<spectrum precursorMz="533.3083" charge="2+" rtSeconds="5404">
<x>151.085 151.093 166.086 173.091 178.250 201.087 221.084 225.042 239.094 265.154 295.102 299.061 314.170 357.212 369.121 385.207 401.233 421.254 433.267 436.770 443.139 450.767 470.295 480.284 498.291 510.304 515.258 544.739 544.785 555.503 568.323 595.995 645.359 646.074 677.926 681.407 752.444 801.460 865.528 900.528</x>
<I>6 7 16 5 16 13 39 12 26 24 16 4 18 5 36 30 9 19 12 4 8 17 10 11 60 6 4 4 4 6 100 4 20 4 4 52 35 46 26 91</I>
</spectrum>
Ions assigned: 166.086 y1, 265.154 y2, 421.254 y3, 568.323 y4, 681.407 y5, 752.444 y6, 865.528 y7, 433.267 y7(2+), 201.087 b2, 314.170 b3, 385.207 b4, 498.291 b5, 645.359 b6, 801.460 b7, 401.233 b7(2+), 900.528 b8, 450.767 b8(2+), 480.284 b5-H2O, 173.091 a2, 357.212 a4, 470.295 a5
Proposed sequence: AELAIFRVF, 99%
Modifications: none
Precursor error: +0.2 ppm
Cleavages seen: 7 of 8
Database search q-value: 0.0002
Protein match: Activating signal cointegrator 1 complex subunit 3 (ASCC3, Q8N3C0)

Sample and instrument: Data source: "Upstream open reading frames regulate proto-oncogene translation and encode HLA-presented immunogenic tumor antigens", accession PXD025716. The sample is from Homo sapiens. Protease: none. Which fragmentation method? CID.